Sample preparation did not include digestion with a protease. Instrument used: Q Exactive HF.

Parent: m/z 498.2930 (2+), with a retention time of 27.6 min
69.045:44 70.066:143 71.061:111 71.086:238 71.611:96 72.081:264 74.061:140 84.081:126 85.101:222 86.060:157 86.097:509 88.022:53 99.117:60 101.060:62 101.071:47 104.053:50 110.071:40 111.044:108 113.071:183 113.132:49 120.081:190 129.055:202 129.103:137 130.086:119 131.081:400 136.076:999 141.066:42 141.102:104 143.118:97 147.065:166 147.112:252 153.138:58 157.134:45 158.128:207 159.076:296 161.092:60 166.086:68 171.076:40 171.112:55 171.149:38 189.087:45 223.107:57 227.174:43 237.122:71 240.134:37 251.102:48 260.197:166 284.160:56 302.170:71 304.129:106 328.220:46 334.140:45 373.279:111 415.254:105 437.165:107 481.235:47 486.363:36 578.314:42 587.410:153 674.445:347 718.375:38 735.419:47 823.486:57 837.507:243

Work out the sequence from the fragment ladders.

The precursor has m/z 498.2930 and charge 2+, which gives a neutral mass of 994.571 Da.

y series (read from the C-terminus; start 19.018, water plus a proton):
y1 147.112: +128.094 = K
y2 260.197: +113.085 = L/I
y3 373.279: +113.082 = L/I
y4 486.363: +113.084 = L/I
y5 587.410: +101.047 = T
y6 674.445: +87.035 = S
y7 837.507: +163.062 = Y
MH+ - last y ion: 158.07 = a gap that fits A + S, or G + T (order open)

These steps get as far as [158.07]YSTLLLK, leaving the gaps open. Read L as L or I.

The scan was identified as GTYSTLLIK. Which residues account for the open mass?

GT weighs 158.069, for the gap of 158.07.
Peptide mass: 994.570 Da (calculated).

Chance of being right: 0.85
Close rivals: GTYSTILIK (confidence 0.15)
Peak annotations under the best match: imm. T 74.061; imm. K-NH3 84.081; imm. L/I 86.097; y1-H2O 129.103; y1-NH3 130.086; a2 131.081; imm. Y 136.076; b2-H2O 141.066; y1 147.112; b2 159.076; ST-CO internal 161.092; ST-H2O internal 171.076; ST internal 189.087; YS-CO internal 223.107; LL internal 227.174; YS internal 251.102; y2 260.197; STL-H2O internal 284.160; STL internal 302.170; b3-H2O 304.129; TLL internal 328.220; y3 373.279; STLL internal 415.254; y4 486.363; y5 587.410; y6 674.445; b7-H2O 718.375; y7 837.507